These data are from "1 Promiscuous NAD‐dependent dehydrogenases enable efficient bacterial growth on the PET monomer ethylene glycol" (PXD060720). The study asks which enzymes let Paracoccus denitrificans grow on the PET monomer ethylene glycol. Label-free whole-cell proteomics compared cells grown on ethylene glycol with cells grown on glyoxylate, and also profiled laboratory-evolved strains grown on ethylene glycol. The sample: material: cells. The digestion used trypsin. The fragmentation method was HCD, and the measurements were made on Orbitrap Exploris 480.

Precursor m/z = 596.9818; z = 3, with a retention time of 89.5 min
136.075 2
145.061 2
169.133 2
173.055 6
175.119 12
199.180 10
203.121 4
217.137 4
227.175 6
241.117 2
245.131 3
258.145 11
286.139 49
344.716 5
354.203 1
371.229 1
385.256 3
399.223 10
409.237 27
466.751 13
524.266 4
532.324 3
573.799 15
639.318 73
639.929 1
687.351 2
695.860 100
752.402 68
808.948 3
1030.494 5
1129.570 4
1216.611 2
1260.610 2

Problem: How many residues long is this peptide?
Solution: Peptide length = 15 residues.

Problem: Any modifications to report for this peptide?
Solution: No, nothing to report.

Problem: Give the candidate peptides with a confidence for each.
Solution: DGLLIMVDDERFPLR, 99%

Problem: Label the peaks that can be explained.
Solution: 175.119 -> y1, 385.256 -> y3, 532.324 -> y4, 344.716 -> y5^2, 409.237 -> y6^2, 466.751 -> y7^2, 524.266 -> y8^2, 573.799 -> y9^2, 639.318 -> y10^2, 695.860 -> y11^2, 752.402 -> y12^2, 808.948 -> y13^2, 173.055 -> b2, 286.139 -> b3, 399.223 -> b4, 1030.494 -> y8-17, 1129.570 -> y9-17, 1260.610 -> y10-17, 687.351 -> y11-17^2, 145.061 -> a2, 258.145 -> a3, 371.229 -> a4, 199.180 -> LL-28 internal, 217.137 -> IM-28 internal, 227.175 -> LL internal, 245.131 -> IM internal

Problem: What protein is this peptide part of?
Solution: Sulfate adenylyltransferase subunit 2 (cysD, A1BAB5), residues 229 to 243.

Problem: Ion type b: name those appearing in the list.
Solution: b2, b3 and b4.

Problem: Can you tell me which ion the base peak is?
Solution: m/z: 695.860 | Ion: y11^2 | Description: the last 11 residues (IMVDDERFPLR), charge 2+

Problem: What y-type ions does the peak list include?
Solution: y1, y3, y4, y5, y6, y7, y8, y9, y10, y11, y12 and y13.